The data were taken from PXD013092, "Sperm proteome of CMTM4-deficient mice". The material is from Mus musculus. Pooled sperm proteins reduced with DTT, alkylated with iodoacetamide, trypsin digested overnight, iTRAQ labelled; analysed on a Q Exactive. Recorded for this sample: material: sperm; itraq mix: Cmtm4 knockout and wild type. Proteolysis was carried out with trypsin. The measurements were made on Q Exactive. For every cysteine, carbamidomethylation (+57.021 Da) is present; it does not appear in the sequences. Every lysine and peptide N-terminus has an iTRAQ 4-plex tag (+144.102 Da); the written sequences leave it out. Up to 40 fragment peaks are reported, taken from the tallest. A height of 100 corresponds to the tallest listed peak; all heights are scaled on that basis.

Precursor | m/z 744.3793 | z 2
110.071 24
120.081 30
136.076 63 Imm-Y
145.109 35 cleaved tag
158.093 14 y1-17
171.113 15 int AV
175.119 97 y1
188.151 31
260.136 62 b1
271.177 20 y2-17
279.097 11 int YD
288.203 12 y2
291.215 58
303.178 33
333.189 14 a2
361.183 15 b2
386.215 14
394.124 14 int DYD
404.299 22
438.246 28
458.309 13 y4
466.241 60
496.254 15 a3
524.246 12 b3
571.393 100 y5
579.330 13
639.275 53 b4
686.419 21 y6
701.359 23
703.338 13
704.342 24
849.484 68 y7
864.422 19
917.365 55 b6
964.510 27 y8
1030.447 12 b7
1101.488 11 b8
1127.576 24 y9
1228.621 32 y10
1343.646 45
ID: DTYDYDIAVLR (prob. 0.99)
Precursor error: +1.0 ppm
Explained intensity: 65%
Backbone bonds with an ion: 10 of 10
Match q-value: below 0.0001
From protein: Coagulation factor X (F10, O88947)
Measured neutral mass: 1486.744 Da
Order not shown by the fragments: none